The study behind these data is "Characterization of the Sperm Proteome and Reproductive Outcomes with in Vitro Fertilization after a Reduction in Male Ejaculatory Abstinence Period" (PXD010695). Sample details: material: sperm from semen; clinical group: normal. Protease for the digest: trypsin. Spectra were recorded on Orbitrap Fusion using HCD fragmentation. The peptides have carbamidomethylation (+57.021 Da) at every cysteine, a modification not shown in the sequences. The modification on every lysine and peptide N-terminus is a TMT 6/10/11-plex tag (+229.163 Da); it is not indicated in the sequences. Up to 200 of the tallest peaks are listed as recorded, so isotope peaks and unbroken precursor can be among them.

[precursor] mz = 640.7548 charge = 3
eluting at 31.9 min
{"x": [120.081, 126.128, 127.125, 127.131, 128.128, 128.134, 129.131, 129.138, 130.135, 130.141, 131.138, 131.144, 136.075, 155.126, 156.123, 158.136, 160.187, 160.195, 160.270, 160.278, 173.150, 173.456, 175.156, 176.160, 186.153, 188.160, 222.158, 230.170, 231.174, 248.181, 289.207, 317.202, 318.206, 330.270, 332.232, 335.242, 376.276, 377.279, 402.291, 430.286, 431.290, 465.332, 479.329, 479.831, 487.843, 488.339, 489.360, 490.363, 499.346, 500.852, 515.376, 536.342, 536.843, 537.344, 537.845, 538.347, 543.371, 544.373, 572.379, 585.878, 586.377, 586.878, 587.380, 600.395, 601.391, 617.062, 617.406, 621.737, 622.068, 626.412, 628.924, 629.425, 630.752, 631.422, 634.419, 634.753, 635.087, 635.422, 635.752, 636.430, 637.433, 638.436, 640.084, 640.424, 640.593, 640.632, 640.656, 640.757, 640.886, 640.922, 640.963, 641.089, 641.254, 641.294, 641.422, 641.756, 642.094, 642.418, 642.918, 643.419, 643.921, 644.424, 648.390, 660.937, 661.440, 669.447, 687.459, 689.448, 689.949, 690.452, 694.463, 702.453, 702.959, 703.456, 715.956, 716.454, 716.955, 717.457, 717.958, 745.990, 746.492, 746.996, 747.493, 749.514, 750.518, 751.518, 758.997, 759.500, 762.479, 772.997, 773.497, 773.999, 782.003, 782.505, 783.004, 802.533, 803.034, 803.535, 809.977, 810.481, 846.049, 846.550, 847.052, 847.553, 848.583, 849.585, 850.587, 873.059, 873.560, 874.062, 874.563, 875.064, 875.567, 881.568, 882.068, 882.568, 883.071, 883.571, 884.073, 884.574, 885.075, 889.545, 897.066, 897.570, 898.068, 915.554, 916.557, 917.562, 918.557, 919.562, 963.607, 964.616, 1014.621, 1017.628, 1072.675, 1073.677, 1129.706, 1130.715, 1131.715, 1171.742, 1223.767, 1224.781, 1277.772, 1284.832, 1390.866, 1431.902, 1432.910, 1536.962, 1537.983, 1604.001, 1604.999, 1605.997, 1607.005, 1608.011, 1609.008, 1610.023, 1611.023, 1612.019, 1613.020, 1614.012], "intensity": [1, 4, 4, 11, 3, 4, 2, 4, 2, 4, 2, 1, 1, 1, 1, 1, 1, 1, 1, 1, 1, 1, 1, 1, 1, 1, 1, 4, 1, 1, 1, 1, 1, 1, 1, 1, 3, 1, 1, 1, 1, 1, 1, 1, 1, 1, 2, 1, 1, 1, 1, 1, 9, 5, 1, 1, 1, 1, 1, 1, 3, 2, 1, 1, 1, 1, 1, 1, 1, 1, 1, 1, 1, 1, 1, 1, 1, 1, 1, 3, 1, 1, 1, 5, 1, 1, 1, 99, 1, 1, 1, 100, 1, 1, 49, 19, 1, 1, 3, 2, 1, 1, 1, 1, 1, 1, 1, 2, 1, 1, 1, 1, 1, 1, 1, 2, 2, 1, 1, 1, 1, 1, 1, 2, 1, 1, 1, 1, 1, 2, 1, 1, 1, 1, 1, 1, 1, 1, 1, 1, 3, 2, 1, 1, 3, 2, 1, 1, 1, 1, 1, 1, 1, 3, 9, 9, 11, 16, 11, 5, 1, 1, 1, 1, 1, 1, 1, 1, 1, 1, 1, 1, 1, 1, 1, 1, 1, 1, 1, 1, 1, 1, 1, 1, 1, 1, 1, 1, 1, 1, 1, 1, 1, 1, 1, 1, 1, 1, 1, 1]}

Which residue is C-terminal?
It is lysine (K).

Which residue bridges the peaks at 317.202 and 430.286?
The interval measures 113.084 and matches leucine or isoleucine (L/I), residue mass 113.084.

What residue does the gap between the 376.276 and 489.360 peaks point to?
A difference of 113.084 is observed; it matches leucine or isoleucine (L/I), residue mass 113.084.

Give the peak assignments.
376.276 y1+ +K | 489.360 y2+ +L | 636.430 y3+ +F | 749.514 y4+ +L | 848.583 y5+ +V | 963.607 y6+ +D | 660.937 y7++ +K | 689.448 y8++ +G | 745.990 y9++ +L | 802.533 y10++ +L | 317.202 b1+ +S | 430.286 b2+ +L | 543.371 b3+ +L | 600.395 b4+ +G | 479.329 b5++ +K | 1072.675 b6+ +D | 536.843 b6++ | 1171.742 b7+ +V | 586.377 b7++ | 1284.832 b8+ +L | 642.918 b8++ | 1431.902 b9+ +F | 716.454 b9++ | 772.997 b10++ +L | 289.207 a1+ | 402.291 a2+ | 515.376 a3+ | 634.753 p-H2O+++ | 640.757 p+++ | 120.081 imm. F | 230.170 cleaved tag | 126.128 reporter | 127.125 reporter | 127.131 reporter | 128.128 reporter | 128.134 reporter | 129.131 reporter | 129.138 reporter | 130.135 reporter | 130.141 reporter | 131.138 reporter | 131.144 reporter | 231.174 cleaved tag 13C | 318.206 b1+ 13C | 377.279 y1+ 13C | 431.290 b2+ 13C | 479.831 b5++ 13C | 490.363 y2+ 13C | 537.344 b6++ 13C | 537.845 b6++ 13C2 | 538.347 b6++ 13C3 | 544.373 b3+ 13C | 586.878 b7++ 13C | 587.380 b7++ 13C2 | 635.087 p-H2O+++ 13C | 635.422 p-H2O+++ 13C2 | 635.752 p-H2O+++ 13C3 | 637.433 y3+ 13C | 638.436 y3+ 13C2 | 643.419 b8++ 13C | 643.921 b8++ 13C2 | 644.424 b8++ 13C3 | 689.949 y8++ 13C | 690.452 y8++ 13C2 | 716.955 b9++ 13C | 717.457 b9++ 13C2 | 717.958 b9++ 13C3 | 746.492 y9++ 13C | 746.996 y9++ 13C2 | 747.493 y9++ 13C3 | 750.518 y4+ 13C | 751.518 y4+ 13C2 | 773.497 b10++ 13C | 773.999 b10++ 13C2 | 803.034 y10++ 13C | 803.535 y10++ 13C2 | 849.585 y5+ 13C | 850.587 y5+ 13C2 | 964.616 y6+ 13C | 1073.677 b6+ 13C | 1432.910 b9+ 13C

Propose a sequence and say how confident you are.
SLLGKDVLFLK
Match confidence: 99%

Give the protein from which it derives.
Phosphoglycerate kinase 1 (PGK1, P00558), residues 87 to 97 (not unique: other genes encoding it, 1).

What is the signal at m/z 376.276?
m/z 376.276 = y1+; the last residue (K), charge 1+.

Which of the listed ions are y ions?
y1, y2, y3, y4, y5, y6, y7, y8, y9 and y10.